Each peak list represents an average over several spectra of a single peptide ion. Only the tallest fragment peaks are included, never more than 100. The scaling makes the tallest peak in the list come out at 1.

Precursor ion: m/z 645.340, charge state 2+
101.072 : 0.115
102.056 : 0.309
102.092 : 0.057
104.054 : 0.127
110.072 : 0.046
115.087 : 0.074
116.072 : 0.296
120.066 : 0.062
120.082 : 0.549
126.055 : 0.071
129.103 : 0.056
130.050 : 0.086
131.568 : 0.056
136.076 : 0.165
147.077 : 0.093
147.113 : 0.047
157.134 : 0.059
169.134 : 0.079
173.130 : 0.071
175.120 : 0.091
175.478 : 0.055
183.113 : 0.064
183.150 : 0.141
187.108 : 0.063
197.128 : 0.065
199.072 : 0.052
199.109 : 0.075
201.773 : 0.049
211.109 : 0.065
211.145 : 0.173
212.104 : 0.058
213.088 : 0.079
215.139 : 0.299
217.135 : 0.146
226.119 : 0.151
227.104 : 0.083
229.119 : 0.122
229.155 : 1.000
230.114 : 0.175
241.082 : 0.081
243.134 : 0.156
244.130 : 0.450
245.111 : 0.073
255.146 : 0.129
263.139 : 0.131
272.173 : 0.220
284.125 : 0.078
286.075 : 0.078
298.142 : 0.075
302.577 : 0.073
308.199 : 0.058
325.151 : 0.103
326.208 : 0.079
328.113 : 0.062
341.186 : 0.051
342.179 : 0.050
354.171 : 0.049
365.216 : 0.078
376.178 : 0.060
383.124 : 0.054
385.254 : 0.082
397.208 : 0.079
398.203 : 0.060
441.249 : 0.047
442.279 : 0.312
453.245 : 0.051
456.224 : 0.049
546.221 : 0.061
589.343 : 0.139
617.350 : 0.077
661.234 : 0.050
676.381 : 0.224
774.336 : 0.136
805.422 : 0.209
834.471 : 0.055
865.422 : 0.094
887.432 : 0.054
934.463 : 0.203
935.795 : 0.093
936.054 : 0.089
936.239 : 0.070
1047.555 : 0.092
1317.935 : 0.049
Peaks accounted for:
- y1 +R, 175.120
- y2 +P, 272.173
- y3 +L, 385.254
- y4 +G, 442.279
- y5 +F, 589.343
- y6 +S, 676.381
- y7 +E, 805.422
- y8 +E, 934.463
- y9 +I, 1047.555
- b2 +EI, 243.134
- y2-NH3, 255.146
- b8-H2O, 887.432
- a1, 102.056
- a2, 215.139
- imm F, 120.082
Best candidate: EIIEESFGLPR [99%]
Calculated monoisotopic mass: 1288.6663 Da
Explained intensity: 31%
Bonds covered: 9 of 10
Residues the ladder does not order: E1-I2

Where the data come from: Sample species: Escherichia coli. For these spectra the fragmentation method was HCD.